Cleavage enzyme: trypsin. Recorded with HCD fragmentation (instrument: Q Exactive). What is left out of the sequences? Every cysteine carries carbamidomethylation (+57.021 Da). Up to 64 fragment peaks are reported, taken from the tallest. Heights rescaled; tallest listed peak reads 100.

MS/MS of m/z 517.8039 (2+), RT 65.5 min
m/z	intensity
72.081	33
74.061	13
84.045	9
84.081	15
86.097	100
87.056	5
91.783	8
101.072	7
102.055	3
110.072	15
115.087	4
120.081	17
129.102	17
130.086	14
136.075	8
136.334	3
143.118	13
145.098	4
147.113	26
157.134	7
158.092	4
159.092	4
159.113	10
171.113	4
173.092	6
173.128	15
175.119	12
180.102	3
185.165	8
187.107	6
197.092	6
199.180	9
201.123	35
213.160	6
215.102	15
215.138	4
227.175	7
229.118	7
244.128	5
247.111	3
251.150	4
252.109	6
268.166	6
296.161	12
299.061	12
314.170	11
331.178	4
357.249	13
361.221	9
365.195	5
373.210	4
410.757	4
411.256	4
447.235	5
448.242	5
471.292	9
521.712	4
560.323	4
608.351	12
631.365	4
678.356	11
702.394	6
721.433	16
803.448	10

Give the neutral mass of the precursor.
With 1.00728 as the proton mass, (m/z − 1.00728) × 2 = 1033.593 Da.

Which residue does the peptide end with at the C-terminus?
Lysine, written K.

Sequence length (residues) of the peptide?
Residue count: 9.

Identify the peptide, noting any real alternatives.
(ac)-ATVIHNPLK
Reliability: 99%

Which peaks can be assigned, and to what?
V immonium 72.081
T immonium 74.061
K-NH3 immonium 84.081
L/I immonium 86.097
N immonium 87.056
H immonium 110.072
y1-H2O 129.102
y1-NH3 130.086
y1 147.113
TV-CO internal 173.128
VI-CO internal 185.165
a2 187.107
b2-H2O 197.092
TV internal 201.123
VI internal 213.160
b2 215.102
IH internal 251.150
HN internal 252.109
b3-H2O 296.161
b3 314.170
y3 357.249
y6 2+ 361.221
IHN internal 365.195
y7 2+ 410.757
y7 2+ isotope 411.256
y4 471.292
y5 608.351
b6 678.356
y6 721.433

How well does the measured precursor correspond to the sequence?
Since the calculated m/z is 517.8033, the error works out to +1.2 ppm.

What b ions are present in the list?
b2, b3 and b6.

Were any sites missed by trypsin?
None were missed.

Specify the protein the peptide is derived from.
Zinc finger protein DPF3 (Dpf3, P58269), residues 2 to 10.